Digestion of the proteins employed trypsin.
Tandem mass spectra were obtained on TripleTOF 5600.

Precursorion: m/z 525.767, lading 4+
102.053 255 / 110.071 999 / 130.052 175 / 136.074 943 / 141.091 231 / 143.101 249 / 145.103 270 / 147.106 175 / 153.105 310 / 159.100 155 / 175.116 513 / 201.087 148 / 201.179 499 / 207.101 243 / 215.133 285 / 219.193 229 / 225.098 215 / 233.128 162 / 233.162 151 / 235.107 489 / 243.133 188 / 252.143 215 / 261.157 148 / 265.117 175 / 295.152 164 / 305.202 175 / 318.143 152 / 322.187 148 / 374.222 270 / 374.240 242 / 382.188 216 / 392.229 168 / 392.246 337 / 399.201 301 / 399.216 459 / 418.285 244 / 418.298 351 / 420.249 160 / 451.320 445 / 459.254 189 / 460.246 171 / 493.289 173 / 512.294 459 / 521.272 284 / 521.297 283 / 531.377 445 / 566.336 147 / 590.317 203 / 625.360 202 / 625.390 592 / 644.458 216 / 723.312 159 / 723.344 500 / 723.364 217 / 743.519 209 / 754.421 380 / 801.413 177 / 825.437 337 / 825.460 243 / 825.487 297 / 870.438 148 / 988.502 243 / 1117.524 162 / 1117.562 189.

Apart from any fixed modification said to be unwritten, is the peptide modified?
Yes. The peptide carries the following: an iTRAQ 8-plex tag on the N-terminus.

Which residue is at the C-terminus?
Arginine [R].

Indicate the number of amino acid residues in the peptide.
Residue count: 15.

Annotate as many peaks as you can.
mz,ion
175.116,y1+ +R
399.216,y3+ +SH
512.294,y4+ +I
625.390,y5+ +L
754.421,y6+ +E
252.143,y6+++
825.460,y7+ +A
988.502,y8+ +Y
1117.562,y9+ +E
392.246,b1+ +[+304.2054]-S
521.297,b2+ +E
723.344,b4+ +SD
295.152,y2-NH3+
382.188,y3-NH3+
590.317,b3-H2O+
493.289,a2+
521.272,p-H2O++++
201.087,int. AE
225.098,int. SH
235.107,int. YA
243.133,int. LE
110.071,imm H
136.074,imm Y

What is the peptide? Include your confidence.
[+304.2054]-SESDFLEYAELISHR [0.99]

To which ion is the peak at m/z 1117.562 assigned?
m/z 1117.562 is assigned as y9+, that is, the last 9 residues (EYAELISHR), charge 1+.

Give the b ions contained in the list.
b1, b2 and b4.

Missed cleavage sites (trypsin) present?
No missed cleavages.